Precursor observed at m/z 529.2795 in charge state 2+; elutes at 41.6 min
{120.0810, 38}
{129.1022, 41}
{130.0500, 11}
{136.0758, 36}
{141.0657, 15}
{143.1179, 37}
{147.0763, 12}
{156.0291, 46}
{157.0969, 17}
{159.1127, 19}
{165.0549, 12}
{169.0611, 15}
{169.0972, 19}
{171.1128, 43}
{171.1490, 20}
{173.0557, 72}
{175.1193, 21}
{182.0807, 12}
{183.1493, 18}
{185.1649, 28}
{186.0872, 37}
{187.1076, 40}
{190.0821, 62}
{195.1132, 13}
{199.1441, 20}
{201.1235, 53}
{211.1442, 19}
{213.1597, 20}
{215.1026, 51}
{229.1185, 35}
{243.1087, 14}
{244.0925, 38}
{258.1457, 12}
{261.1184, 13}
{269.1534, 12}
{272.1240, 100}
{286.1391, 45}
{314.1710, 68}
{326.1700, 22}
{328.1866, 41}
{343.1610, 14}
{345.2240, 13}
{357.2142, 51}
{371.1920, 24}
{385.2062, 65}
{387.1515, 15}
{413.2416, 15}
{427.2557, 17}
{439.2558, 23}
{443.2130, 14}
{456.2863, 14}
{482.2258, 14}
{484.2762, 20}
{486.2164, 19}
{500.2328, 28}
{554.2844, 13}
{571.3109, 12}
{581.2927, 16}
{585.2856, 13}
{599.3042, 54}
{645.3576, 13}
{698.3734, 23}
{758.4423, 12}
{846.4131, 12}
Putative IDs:
* VGDIVDVVANG 99%
Mods: none | Theoretical neutral mass: 1056.5451 Da | Bond coverage: 8 of 10 | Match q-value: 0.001 | Protein: 60S ribosomal protein L21-A (AA0117_g11844, A0A177E366) | Specificity: one end was not made by the enzyme | Stretches of unproven order: V1-G2, N10-G11
Matched peaks: a2 129.1022, b2 157.0969, y2-NH3 173.0557, y2 190.0821, y3-H2O 243.1087, y3-NH3 244.0925, y3 261.1184, b3 272.1240, int. GDI 286.1391, int. VDV 314.1710, int. DIV 328.1866, y4-NH3 343.1610, a4 357.2142, b4 385.2062, int. VDVV 413.2416, int. IVDV 427.2557, int. DIVD 443.2130, b5 484.2762, a6 571.3109, b6-H2O 581.2927, b6 599.3042, b7 698.3734

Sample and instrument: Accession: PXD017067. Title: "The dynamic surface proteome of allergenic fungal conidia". Digestion was done with trypsin. Tandem mass spectra were obtained on Q Exactive.